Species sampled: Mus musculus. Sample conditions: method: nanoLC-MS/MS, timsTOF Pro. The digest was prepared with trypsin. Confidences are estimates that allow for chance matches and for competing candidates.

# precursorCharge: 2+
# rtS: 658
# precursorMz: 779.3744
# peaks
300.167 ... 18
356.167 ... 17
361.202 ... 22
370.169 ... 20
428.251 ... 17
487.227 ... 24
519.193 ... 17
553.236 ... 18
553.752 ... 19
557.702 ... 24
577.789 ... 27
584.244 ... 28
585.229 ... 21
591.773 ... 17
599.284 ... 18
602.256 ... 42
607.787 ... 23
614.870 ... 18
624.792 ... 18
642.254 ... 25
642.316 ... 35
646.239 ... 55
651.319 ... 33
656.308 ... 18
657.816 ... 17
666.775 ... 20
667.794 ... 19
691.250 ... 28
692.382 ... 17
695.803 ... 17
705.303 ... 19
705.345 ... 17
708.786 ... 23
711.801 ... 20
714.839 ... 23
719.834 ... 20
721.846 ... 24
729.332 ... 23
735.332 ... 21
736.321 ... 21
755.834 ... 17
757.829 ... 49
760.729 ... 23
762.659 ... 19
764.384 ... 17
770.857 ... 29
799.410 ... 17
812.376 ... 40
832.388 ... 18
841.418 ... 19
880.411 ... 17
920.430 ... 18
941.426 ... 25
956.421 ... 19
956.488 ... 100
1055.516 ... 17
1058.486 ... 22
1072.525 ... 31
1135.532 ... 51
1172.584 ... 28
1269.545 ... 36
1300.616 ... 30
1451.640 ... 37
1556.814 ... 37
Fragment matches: 361.202 y2+ | 487.227 b4+ | 577.789 y9-H2O++ | 584.244 b5-H2O+ | 585.229 b5-NH3+ | 602.256 b5+ | 642.316 y10-NH3++ | 770.857 prec-NH3++ | 841.418 y6-H2O+ | 956.421 b8+ | 956.488 y7+ | 1172.584 y9+ | 1300.616 y10+
Hits:
1) WAQTDPQELQWR, probability 0.99
PTMs: none | Precursor error: -1.9 ppm | Backbone bonds with an ion: 6 of 11 | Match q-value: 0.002 | Taxon: Mus musculus | Measured neutral mass: 1556.734 Da | Cleavage: one end was not made by the enzyme | Stretches of unproven order: W1-A2, P6-E8, L9-Q10, W11-R12